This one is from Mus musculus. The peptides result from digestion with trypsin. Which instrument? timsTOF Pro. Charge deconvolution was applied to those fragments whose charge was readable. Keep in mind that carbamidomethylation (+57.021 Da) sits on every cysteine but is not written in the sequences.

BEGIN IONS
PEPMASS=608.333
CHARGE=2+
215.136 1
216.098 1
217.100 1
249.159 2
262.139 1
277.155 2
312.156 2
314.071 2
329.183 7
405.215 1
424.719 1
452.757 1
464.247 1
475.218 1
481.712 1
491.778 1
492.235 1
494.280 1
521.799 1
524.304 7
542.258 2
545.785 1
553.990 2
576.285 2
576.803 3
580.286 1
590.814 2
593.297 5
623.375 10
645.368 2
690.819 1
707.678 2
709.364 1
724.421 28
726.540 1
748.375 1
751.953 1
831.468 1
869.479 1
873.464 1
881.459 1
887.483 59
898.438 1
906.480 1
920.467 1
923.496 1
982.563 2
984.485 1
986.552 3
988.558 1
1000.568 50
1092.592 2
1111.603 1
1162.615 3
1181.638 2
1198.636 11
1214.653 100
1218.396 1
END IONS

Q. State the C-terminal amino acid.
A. Lysine [K].

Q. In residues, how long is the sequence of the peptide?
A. A total of 9 residues.

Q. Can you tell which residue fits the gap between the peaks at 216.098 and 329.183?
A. The gap equals 113.085 and corresponds to leucine or isoleucine (L/I), which has a residue mass of 113.084.

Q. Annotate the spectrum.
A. 887.48 y6; 1000.57 y7; 724.42 y5; 623.38 y4; 329.18 b3; 524.30 y3; 593.30 b5; 312.16 b3-NH3; 982.56 y7-H2O; 277.16 int. LY; 249.16 int. LY-CO; 906.48 b7; 475.22 b4-NH3; 491.78 y7-H2O^2+; 869.48 y6-H2O; 1111.60 y8-NH3; 405.22 int. QLY; 216.10 b2

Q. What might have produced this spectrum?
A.
  SQLYTVK[hydroxyisobutyryl]YK 85%
  something else 15%